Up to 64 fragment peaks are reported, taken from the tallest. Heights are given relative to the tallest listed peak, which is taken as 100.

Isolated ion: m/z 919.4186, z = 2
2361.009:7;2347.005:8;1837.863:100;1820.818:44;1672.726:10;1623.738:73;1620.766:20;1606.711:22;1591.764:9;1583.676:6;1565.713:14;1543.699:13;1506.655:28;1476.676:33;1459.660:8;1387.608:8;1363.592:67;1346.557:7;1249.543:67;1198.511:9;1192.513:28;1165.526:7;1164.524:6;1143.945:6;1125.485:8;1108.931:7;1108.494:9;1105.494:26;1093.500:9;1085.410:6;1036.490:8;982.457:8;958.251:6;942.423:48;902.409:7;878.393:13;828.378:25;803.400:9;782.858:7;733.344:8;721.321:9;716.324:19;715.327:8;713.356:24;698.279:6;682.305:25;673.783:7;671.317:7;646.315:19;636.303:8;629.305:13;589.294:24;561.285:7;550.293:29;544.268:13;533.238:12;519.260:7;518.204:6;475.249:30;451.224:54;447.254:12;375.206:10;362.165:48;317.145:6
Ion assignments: 451.224 (y3+) | 550.293 (y4+) | 713.356 (y5+) | 828.378 (y6+) | 942.423 (y7+) | 1105.494 (y8+) | 1192.513 (y9+) | 1249.543 (y10+) | 1363.592 (y11+) | 682.305 (y11++) | 1476.676 (y12+) | 1623.738 (y13+) | 362.165 (b3+) | 475.249 (b4+) | 589.294 (b5+) | 646.315 (b6+) | 733.344 (b7+) | 1125.485 (b10+) | 1387.608 (b12+) | 1543.699 (b13+) | 1672.726 (b14+) | 1346.557 (y11-NH3+) | 673.783 (y11-NH3++) | 1459.660 (y12-NH3+) | 1606.711 (y13-NH3+) | 629.305 (b6-NH3+) | 715.327 (b7-H2O+) | 716.324 (b7-NH3+) | 878.393 (b8-H2O+) | 447.254 (a4+) | 375.206 (FLN internal)
Candidate: DVFLNGSYNDYVREF (near certain)
Elemental formula: C84H116N20O27
Monoisotopic mass: 1836.8319 Da
Precursor mass error: -5.0 ppm
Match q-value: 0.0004
Source protein: YTH domain-containing protein 1 (YTHDC1, Q96MU7)
Protein positions: 582-596
Observed mass: 1836.823 Da

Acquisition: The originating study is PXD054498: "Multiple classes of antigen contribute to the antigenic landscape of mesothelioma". Sample: Homo sapiens. Recorded for this sample: material: pleural effusion cells; clinical group: epithelioid malignant pleural mesothelioma; extract: HLA class I peptides (W6/32 immunoprecipitation). No protease digestion was performed before the peptides were measured. Instrument used: Bruker Daltonics timsTOF series.